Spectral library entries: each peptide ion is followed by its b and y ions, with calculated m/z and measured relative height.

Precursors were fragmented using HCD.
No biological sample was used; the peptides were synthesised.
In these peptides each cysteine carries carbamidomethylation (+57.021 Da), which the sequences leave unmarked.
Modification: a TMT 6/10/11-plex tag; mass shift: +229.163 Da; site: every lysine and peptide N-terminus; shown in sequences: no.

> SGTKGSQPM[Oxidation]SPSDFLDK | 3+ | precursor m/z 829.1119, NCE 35
317.202	7	b1
374.224	2	b2
376.276	83	y1
416.768	5	b4^2
445.279	5	b5^2
488.795	21	b6^2
491.303	30	y2
525.787	11	y7^2
552.824	100	b7^2
569.303	3	y8^2
601.351	12	b8^2
604.387	24	y3
674.868	19	b9^2
691.347	9	y10^2
718.384	16	b10^2
751.455	46	y4
810.427	3	b12^2
832.529	4	b4
866.482	16	y5
867.940	13	b13^2
889.551	5	b5
941.474	3	b14^2
953.514	18	y6
976.583	12	b6
998.017	2	b15^2
1050.567	68	y7
1055.530	8	b16^2
1056.556	3	y15^2
1104.641	43	b7
1137.599	30	y8
1348.729	2	b9
1381.687	6	y10
1435.762	2	b10

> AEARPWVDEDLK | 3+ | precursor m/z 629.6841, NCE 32
301.207	4	b1
329.198	19	b4^2
376.276	15	y1
430.250	22	b2
470.764	3	b6^2
489.360	54	y2
501.287	4	b3
520.298	3	b7^2
577.811	100	b8^2
604.387	15	y3
615.832	6	y8^2
642.333	11	b9^2
657.388	5	b4
699.846	76	b10^2
729.401	37	y10^2
733.429	46	y4
756.388	6	b11^2
793.922	6	y11^2
848.456	26	y5
947.525	8	y6
1039.589	1	b7
1133.604	2	y7
1154.616	2	b8
1230.657	10	y8
1398.685	2	b10
1511.769	1	b11

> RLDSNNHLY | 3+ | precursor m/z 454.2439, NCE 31
182.081	5	y1
295.165	4	y2
307.695	10	b3^2
408.232	6	b5^2
465.254	100	b6^2
533.783	44	b7^2
590.325	1	b8^2
614.382	2	b3
815.457	3	b5
929.500	21	b6

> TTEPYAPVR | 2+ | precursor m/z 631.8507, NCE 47
175.119	81	y1
274.187	3	y2
331.218	32	b1
371.240	26	y3
432.266	27	b2
442.277	14	y4
561.308	100	b3
605.341	4	y5
658.361	19	b4
702.393	54	y6
821.424	25	b5
831.436	4	y7
892.461	9	b6
932.484	5	y8

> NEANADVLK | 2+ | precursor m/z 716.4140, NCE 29
344.213	22	b1
376.276	56	y1
473.256	46	b2
489.360	28	y2
544.293	21	b3
588.428	92	y3
658.336	19	b4
703.455	25	y4
729.373	15	b5
774.492	18	y5
844.400	100	b6
888.535	24	y6
943.468	30	b7
959.572	30	y7
1056.552	30	b8
1088.615	13	y8

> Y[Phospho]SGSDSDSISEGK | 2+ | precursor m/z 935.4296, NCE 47
376.276	48	y1
433.297	89	y2
473.200	100	b1
560.232	29	b2
562.340	28	y3
617.253	23	b3
649.372	67	y4
704.285	10	b4
762.456	10	y5
819.312	63	b5
849.488	28	y6
906.344	8	b6
1021.371	43	b7
1051.547	8	y8
1108.403	11	b8

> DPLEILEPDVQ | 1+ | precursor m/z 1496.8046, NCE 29
345.197	15	b1
458.225	7	y4
555.334	6	b3
587.267	1	y5
684.377	24	b4
797.461	30	b5
910.545	34	b6
1039.587	100	b7
1136.640	1	b8
1152.615	4	y10
1251.667	14	b9
1350.735	11	b10

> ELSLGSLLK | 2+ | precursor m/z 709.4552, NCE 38
359.213	100	b1
376.276	83	y1
472.297	52	b2
489.360	45	y2
559.329	61	b3
602.444	18	y3
672.413	28	b4
689.476	21	y4
729.434	26	b5
746.497	64	y5
816.466	42	b6
859.581	23	y6
929.551	33	b7
946.613	42	y7
1042.635	27	b8
1059.698	33	y8

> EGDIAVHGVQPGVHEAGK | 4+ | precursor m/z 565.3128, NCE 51
359.213	8	b1
376.276	8	y1
385.722	4	y5^2
416.234	4	b2
433.297	18	y2
476.258	12	b7^2
504.334	29	y3
504.769	21	b8^2
531.261	100	b3
554.303	3	b9^2
618.333	3	b10^2
633.377	18	y4
644.345	30	b4
715.382	39	b5
770.436	4	y5
814.451	22	b6

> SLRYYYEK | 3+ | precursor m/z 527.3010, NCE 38
293.697	11	b3^2
375.229	29	b4^2
376.276	100	y1
456.761	31	b5^2
505.318	100	y2
538.292	19	b6^2
586.387	9	b3
602.814	15	b7^2
668.382	84	y3
749.451	21	b4
831.445	26	y4
912.514	13	b5
994.508	7	y5

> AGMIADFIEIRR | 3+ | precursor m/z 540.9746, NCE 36
120.081	28	immonium F
175.119	38	y1
222.656	21	y3^2
287.177	3	y4^2
301.207	6	b1
331.220	3	y2
343.719	6	y5^2
358.229	10	b2
417.253	100	y6^2
444.304	8	y3
474.767	5	y7^2
489.269	40	b3
510.285	3	y8^2
566.827	2	y9^2
573.347	13	y4
602.353	25	b4
660.858	7	y11^2
673.390	9	b5
686.431	5	y5
723.902	12	b11^2
788.417	61	b6
833.499	4	y6
935.486	11	b7
948.526	2	y7
1019.563	2	y8
1048.570	2	b8
1177.612	2	b9

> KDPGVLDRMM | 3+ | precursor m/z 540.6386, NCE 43
150.058	4	y1
281.099	3	y2
294.218	7	b1^2
351.731	100	b2^2
428.768	13	b4^2
437.200	19	y3
478.302	14	b5^2
534.845	5	b6^2
552.227	3	y4
587.428	2	b1
592.358	13	b7^2
665.311	3	y5
702.455	3	b2
764.379	2	y6
821.401	4	y7
918.454	48	y8

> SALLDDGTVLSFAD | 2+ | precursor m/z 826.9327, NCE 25
205.082	28	y2
352.150	34	y3
439.182	19	y4
501.323	9	b3
552.266	25	y5
614.407	12	b4
729.434	19	b5
844.461	22	b6
901.483	12	b7
1002.531	84	b8
1101.599	100	b9
1214.683	72	b10
1301.715	31	b11

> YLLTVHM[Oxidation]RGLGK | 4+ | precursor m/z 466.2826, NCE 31
348.538	32	y7^3
376.276	7	y1
380.256	7	y5^2
381.560	9	y8^3
393.234	38	b1
415.243	4	y9^3
433.297	20	y2
453.773	29	y6^2
478.792	3	b6^2
506.318	100	b2
522.303	85	y7^2
546.381	3	y3
571.837	29	y8^2
603.403	7	y4
619.402	68	b3
622.361	33	y9^2
678.903	4	y10^2
720.449	61	b4
819.518	16	b5